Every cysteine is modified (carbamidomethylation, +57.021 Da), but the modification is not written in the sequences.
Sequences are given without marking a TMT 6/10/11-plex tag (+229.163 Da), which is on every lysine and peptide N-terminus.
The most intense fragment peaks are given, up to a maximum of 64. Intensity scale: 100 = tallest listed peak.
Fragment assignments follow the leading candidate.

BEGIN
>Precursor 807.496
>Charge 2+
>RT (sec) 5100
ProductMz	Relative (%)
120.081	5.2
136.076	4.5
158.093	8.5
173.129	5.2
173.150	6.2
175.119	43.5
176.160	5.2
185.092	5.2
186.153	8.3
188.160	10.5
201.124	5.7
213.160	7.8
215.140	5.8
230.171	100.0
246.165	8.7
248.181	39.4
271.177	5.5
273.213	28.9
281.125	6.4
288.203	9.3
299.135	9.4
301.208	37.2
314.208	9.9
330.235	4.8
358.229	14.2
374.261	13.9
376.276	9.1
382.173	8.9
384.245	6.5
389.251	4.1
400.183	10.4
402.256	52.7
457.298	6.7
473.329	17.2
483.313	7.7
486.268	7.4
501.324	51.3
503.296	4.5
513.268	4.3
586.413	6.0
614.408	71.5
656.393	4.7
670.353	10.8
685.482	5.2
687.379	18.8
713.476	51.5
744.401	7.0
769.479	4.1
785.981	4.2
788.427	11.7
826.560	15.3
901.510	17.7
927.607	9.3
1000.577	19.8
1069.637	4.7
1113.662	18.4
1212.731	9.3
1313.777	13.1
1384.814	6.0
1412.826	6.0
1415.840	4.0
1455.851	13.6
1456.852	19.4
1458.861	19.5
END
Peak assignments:
y1 +R 175.119
y2 +L 288.203
y3 +T 389.251
y4 +N 503.296
y6 +PS 687.379
y7 +T 788.427
y8 +I 901.510
y9 +V 1000.577
y10 +L 1113.662
y11 +V 1212.731
y12 +T 1313.777
b1 +A 301.208
b2 +T 402.256
b3 +V 501.324
b4 +L 614.408
b5 +V 713.476
b6 +I 826.560
b7 +T 927.607
y1-NH3 158.093
y2-NH3 271.177
y4-NH3 486.268
y6-NH3 670.353
b2-H2O 384.245
b3-H2O 483.313
a1 273.213
a2 374.261
a3 473.329
a4 586.413
a5 685.482
int TV-CO 173.129
int PS 185.092
int TV 201.124
int VL 213.160
int IT 215.140
int PSN-H2O 281.125
int PSN 299.135
int TVL 314.208
int TPSN 400.183
int PSNTL 513.268
intact tag 230.171
Peptide call: ATVLVITPSNTLR - confident, 99%
Modifications: only the fixed ones
Molecular formula: C69[13C]4H129N18[15N]O21
Share of listed intensity explained: 77%
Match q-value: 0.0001
Protein: Sialoadhesin (Siglec1, Q62230)
Measured neutral mass: 1612.977 Da

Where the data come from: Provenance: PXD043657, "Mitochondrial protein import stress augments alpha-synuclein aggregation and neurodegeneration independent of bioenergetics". Sample: Mus musculus. Conditions of this sample: material: spinal cord, Triton X-100 insoluble fraction; extract: 0.5% Triton X-100 insoluble fraction. Peptides were generated by digestion with trypsin. What were the spectra measured on? Orbitrap Fusion Lumos.